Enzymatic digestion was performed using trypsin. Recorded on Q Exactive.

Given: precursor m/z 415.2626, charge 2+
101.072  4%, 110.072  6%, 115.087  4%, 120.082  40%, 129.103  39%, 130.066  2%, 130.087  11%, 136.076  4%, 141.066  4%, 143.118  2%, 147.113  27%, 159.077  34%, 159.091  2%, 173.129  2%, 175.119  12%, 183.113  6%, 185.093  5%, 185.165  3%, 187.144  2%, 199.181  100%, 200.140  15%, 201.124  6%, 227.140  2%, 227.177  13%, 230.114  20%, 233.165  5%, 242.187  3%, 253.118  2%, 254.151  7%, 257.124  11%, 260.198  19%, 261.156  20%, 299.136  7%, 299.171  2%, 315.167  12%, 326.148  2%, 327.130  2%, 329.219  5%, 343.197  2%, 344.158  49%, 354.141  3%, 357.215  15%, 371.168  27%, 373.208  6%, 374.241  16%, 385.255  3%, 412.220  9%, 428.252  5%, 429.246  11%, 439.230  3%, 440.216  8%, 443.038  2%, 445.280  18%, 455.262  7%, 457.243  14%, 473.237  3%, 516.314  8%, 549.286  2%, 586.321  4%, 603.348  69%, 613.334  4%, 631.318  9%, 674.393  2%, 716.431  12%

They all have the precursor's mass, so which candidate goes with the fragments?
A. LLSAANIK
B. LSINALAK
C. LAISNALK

A
b and y ions matched: 8 for A, 5 for B and 4 for C.

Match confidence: firm
Fragment annotation:
147.113	y1
260.198	y2
374.241	y3
445.280	y4
516.314	y5
603.348	y6
716.431	y7
227.177	b2
129.103	y1-H2O
130.087	y1-NH3
242.187	y2-H2O
357.215	y3-NH3
428.252	y4-NH3
586.321	y6-NH3
199.181	a2
141.066	SA-H2O internal
159.077	SA internal
173.129	LS-CO internal
183.113	LS-H2O internal
201.124	LS internal
230.114	SAA internal
257.124	AAN internal
299.171	ANI internal
343.197	LSAA internal
344.158	SAAN internal